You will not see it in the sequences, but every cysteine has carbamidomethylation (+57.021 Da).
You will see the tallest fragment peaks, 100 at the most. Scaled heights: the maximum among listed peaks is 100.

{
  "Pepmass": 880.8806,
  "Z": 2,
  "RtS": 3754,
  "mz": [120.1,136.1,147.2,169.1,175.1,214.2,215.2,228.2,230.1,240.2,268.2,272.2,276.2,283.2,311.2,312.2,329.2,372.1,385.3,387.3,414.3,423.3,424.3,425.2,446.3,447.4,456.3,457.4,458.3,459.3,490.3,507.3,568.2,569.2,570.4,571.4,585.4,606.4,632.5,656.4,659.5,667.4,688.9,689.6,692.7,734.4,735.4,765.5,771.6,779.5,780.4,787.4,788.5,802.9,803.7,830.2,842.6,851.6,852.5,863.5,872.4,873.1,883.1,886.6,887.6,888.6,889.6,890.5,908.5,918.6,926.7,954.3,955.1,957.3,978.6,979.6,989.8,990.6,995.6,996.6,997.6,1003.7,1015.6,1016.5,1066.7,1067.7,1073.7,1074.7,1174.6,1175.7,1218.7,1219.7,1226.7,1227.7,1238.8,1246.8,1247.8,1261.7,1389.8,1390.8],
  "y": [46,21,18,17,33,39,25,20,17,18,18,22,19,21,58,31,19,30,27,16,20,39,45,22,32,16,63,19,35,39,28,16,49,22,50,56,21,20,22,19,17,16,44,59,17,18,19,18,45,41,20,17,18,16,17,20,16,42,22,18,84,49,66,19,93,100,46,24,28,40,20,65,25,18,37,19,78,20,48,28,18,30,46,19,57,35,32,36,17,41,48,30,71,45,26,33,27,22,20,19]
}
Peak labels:
175.1,y1
446.3,y4
632.5,y6
779.5,y7
908.5,y8
995.6,y9
1066.7,y10
1226.7,y11
1389.8,y12
372.1,b4
228.2,y2-H2O
240.2,b3-NH3
507.3,a5
667.4,a6
120.1,Imm-F
136.1,Imm-Y
780.4,y7 13C
996.6,y9 13C
1067.7,y10 13C
1227.7,y11 13C
1390.8,y12 13C
Top candidate: AANDYCASEFADSLAR, probability 90%
Modified residues: only the fixed ones | Chemical formula: C73H109N21O28S | Matched intensity: 21% | Backbone bonds with an ion: 9 of 15 | Protein's organism: Toxoplasma gondii | Observed mass: 1759.747 Da

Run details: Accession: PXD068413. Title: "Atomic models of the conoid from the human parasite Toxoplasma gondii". The sample comes from Toxoplasma gondii. Cleavage enzyme: trypsin. Spectra from Orbitrap Eclipse. The fragment scans are low resolution (about ±0.5 m/z).